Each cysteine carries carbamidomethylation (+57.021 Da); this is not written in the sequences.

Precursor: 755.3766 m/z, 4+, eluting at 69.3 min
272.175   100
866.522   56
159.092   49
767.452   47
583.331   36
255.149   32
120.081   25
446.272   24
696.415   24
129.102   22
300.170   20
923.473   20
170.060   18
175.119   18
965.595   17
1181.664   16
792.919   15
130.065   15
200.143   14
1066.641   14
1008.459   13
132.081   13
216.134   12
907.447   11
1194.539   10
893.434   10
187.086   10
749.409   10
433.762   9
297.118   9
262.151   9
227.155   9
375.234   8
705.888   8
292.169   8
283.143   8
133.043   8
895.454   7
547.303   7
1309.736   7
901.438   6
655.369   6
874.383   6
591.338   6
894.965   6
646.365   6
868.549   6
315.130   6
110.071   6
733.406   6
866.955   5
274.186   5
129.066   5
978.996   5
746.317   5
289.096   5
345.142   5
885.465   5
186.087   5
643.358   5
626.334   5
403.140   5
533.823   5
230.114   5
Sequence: WISKQQNCQGGFSSTQDTVVALHALSR (confidence 0.99)
Precursor mass error: -0.2 ppm | Matched intensity: 71% | Bonds covered: 20 of 26 | Organism: Bos taurus
Fragment matches: y1 (175.119) | y2 (262.151) | y3 (375.234) | y4 (446.272) | y5 (583.331) | y5++ (292.169) | y6 (696.415) | y7 (767.452) | y8 (866.522) | y8++ (433.762) | y9 (965.595) | y10 (1066.641) | y10++ (533.823) | y11 (1181.664) | y11++ (591.338) | y12 (1309.736) | y12++ (655.369) | y13++ (705.888) | y14++ (749.409) | y15++ (792.919) | y17++ (894.965) | y18++ (923.473) | b2 (300.170) | b5 (643.358) | b7 (885.465) | y12-H2O++ (646.365) | y19-NH3++ (978.996) | b5-NH3 (626.334) | a2 (272.175) | QG internal (186.087) | SK internal (216.134) | TQ internal (230.114) | CQ internal (289.096) | TQD internal (345.142) | QNC internal (403.140) | H immonium (110.071) | F immonium (120.081) | C(cam) immonium (133.043) | W immonium (159.092)

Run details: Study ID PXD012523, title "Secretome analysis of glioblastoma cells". The material is from Homo sapiens. The enzyme used for digestion was trypsin. Instrument used: Q Exactive. Fragmentation used: HCD.